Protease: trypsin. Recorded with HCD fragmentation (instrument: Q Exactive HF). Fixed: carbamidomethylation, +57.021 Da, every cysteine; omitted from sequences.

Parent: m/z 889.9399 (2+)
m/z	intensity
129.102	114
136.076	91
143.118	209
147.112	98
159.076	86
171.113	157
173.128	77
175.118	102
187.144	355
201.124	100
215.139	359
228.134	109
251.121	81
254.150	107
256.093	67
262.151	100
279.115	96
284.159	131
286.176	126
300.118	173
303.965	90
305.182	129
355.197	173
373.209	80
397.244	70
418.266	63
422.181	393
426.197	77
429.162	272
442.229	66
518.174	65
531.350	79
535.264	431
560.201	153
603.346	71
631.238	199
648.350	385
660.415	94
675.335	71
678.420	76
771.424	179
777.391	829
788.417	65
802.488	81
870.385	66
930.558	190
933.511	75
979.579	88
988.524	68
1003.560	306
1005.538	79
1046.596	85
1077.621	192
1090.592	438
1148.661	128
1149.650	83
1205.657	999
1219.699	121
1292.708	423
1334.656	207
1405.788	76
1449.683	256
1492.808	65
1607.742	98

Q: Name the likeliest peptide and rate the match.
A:
1. (ac)-ADAEMAAFGAAAPFLRK 90%

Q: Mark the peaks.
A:
y1-H2O: 129.10
y1: 147.11
b3: 300.12
b4: 429.16
b5: 560.20
b6: 631.24
y5: 660.42
y7: 802.49
y9: 930.56
y10: 1077.62
y11: 1148.66
y12: 1219.70
Probable co-eluting peptide: GLGTDEDSLIEIICSR [z=2] - b2 171.11, y1 175.12, b3 228.13, y2 262.15, y3 422.18, y4 535.26, y5 648.35, y6 777.39, y8 1003.56, y9 1090.59, y11 1334.66, y12 1449.68